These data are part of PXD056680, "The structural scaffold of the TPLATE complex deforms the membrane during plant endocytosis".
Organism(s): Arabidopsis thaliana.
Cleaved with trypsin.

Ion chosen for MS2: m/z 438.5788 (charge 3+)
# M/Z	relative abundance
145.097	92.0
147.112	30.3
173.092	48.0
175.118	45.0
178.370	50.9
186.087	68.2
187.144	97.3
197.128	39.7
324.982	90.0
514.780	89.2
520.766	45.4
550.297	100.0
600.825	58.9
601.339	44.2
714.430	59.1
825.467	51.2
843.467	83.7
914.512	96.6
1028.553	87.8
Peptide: LTANAEIH[+57.0215]LFK (leaning)
Measured neutral mass: 1312.715 Da
Ion assignments: 550.297 -> y9(2+), 187.144 -> a2, 914.512 -> y7, 145.097 -> int. TA-28, 514.780 -> y8(2+), 1028.553 -> y8, 843.467 -> y6, 186.087 -> int. AN, 714.430 -> y5, 600.825 -> y10(2+), 825.467 -> y6-18, 173.092 -> int. TA, 601.339 -> y4, 197.128 -> b2-18, 147.112 -> y1